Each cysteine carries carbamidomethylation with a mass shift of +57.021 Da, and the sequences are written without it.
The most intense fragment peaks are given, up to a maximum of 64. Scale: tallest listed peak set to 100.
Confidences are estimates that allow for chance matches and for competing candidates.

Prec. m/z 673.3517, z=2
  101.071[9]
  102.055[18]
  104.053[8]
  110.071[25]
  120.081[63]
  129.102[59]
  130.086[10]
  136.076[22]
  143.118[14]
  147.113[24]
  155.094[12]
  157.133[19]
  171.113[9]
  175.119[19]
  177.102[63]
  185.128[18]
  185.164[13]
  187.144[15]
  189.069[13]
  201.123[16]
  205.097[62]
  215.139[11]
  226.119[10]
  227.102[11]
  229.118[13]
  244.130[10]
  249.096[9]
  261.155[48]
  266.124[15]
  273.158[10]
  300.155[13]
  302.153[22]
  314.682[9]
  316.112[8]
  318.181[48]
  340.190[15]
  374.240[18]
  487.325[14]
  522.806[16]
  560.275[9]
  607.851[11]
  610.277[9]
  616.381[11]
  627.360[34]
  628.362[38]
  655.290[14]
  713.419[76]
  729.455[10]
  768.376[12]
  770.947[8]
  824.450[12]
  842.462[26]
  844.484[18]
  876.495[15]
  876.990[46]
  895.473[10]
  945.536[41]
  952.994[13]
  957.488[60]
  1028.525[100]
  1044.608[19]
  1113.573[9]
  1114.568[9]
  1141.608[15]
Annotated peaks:
147.113	y1
261.155	y2
374.240	y3
487.325	y4
713.419	y6
842.462	y7
957.488	y8
1028.525	y9
1141.608	y10
205.097	b2
318.181	b3
129.102	y1-H2O
130.086	y1-NH3
244.130	y2-NH3
824.450	y7-H2O
177.102	a2
157.133	internal-IA-CO
185.128	internal-IA
227.102	internal-EP
300.155	internal-IAD
316.112	internal-ADE
102.055	imm. E
120.081	imm. F
Call: GFIADEPELINK
Match confidence: confident, 99%
Modifications: none; Chemical formula: C61H96N14O20; Calculated monoisotopic mass: 1344.6925 Da; Mass error: -2.7 ppm; Explained intensity: 56%; Bonds covered: 9 of 11; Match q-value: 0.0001; Precursor neutral mass: 1344.689 Da; Order not fixed by the main ion series: G1-F2, P7-E8

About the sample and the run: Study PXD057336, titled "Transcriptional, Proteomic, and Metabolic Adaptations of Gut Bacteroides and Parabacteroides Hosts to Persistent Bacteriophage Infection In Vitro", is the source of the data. The protein sample was treated with trypsin for digestion. MS instrument: Orbitrap Exploris 480 | fragmentation: HCD.